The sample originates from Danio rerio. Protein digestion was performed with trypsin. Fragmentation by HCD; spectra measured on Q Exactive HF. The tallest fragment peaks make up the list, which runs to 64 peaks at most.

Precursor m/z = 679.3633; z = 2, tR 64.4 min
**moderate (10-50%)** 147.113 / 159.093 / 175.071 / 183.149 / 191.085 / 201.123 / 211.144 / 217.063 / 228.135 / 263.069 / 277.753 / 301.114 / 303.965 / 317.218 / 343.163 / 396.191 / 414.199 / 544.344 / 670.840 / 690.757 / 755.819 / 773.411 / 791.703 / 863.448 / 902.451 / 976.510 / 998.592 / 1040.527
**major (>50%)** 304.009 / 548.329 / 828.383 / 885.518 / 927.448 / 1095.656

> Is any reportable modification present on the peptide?
Yes, this peptide has oxidation on M1.

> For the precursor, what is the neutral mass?
From (m/z − 1.00728) × 2 we get 1356.712 Da.

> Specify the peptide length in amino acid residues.
It contains 12 residues.

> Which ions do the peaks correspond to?
147.113: y1, 263.069: b2, 317.218: y3, 544.344: y5, 548.329: y10(2+), 670.840: precursor-NH3(2+), 885.518: y8, 998.592: y9, 1095.656: y10

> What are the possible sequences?
1. M(+15.99)DPLNNLQVAVK, probability 99%
Likely interfering peptide: SSGSLVEELM(+15.99)YK/2 at m/z 679.83, with 175.071: b2, 828.383: y6, 902.451: b9, 927.448: y7, 1040.527: y8